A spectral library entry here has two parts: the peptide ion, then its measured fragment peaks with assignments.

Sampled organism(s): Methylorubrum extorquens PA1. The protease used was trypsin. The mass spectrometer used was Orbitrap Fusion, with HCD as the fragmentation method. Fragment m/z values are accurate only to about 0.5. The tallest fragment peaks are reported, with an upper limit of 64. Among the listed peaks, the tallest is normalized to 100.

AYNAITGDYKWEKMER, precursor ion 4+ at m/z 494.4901
-----
(129.13 9)
(136.17 33) = Imm-Y
(155.18 5)
(157.22 9) = y(1)-H2O
(157.99 13)
(175.06 20) = y(1)
(183.12 6)
(185.09 12)
(186.11 12)
(207.09 28) = a(2)
(273.78 6)
(295.32 5)
(304.22 26) = y(2)
(313.19 10)
(349.14 7) = b(3)
(369.20 5)
(378.56 5)
(420.47 11)
(426.16 10)
(440.00 5)
(468.87 27)
(497.33 70)
(498.36 11)
(504.08 6)
(524.11 5)
(529.82 5)
(533.23 31) = b(5)
(533.98 11)
(546.35 5) = y(4)-NH3
(575.45 7)
(582.27 5)
(585.37 17) = y(8)^2+
(590.94 25)
(603.42 6)
(610.43 31)
(611.48 10)
(625.18 5)
(639.34 30)
(639.96 8)
(643.34 6)
(647.79 79)
(648.39 18)
(649.08 6)
(653.36 7)
(671.61 15) = y(10)^2+
(674.98 39)
(675.87 8)
(683.47 100)
(684.34 15)
(689.18 7)
(693.48 5)
(713.98 5)
(721.83 28) = y(11)^2+
(722.44 33)
(723.19 6)
(731.47 5)
(739.96 9)
(763.85 5)
(778.52 11) = y(12)^2+
(779.34 5)
(814.18 7) = y(13)^2+
(878.53 14) = y(6)
(991.50 7)
(1062.45 6)
-----
Est. probability: 99%